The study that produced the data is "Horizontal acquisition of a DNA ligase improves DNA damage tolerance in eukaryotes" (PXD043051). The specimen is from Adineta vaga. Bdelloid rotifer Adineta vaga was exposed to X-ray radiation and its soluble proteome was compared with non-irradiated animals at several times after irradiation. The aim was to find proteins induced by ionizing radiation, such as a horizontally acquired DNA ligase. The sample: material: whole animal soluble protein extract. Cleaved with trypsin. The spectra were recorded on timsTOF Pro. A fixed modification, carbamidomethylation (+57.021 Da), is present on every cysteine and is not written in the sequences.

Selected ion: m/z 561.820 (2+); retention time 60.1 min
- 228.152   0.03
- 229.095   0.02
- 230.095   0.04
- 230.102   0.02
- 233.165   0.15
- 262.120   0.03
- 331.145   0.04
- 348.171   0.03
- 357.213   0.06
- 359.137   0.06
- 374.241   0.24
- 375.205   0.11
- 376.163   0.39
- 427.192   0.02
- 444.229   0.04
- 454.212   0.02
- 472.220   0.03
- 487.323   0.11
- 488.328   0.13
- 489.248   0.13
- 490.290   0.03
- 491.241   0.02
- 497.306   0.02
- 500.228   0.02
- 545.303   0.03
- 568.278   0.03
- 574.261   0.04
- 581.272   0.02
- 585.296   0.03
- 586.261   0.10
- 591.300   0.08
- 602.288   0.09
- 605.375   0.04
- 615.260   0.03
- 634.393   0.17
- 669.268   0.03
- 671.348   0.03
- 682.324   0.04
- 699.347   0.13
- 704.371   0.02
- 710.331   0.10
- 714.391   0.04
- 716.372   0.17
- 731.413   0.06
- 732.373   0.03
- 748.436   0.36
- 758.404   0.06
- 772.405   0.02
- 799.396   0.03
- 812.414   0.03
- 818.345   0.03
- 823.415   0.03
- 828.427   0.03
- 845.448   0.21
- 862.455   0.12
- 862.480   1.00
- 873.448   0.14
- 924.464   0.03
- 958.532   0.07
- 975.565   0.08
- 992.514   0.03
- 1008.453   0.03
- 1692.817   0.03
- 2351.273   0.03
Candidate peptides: {"FINNFINLK": "probable, 90%", "FINNFINIK": "outside chance, 10%"}
Mass alone cannot separate the I and L versions.
Matched intensity: 58%
Bond coverage: 6 of 8
Precursor neutral mass: 1121.625 Da
Peaks accounted for (first sequence):
- 862.480: y7
- 376.163: int(NNF)
- 748.436: y6
- 374.241: y3
- 845.448: y7-17
- 634.393: y5
- 233.165: a2
- 489.248: b4
- 487.323: y4
- 375.205: b3
- 975.565: y8
- 357.213: y3-17
- 731.413: y6-17
- 472.220: b4-17
- 732.373: b6-17
- 262.120: int(NF)
- 229.095: int(NN)